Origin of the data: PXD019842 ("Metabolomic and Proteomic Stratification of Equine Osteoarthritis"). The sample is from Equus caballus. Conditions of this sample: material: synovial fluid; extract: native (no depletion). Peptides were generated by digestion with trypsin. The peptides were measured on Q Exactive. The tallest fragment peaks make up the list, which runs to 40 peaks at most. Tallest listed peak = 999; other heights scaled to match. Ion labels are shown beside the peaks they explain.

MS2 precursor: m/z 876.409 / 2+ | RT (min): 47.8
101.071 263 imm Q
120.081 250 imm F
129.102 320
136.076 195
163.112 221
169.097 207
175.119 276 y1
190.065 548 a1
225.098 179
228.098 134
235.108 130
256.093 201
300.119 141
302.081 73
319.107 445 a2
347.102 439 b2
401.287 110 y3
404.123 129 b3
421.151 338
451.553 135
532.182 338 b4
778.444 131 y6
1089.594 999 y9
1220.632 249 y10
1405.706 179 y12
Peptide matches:
* [Carbamidomethyl]-C[Carbamidomethyl]EGQMPDVTFELLR (60%)
* C[Carbamidomethyl]E[Carbamidomethyl]GQMPDVTFELLR (15%)
* other (25%)
The peaks do not settle the modification site.
Precursor neutral mass: 1750.803 Da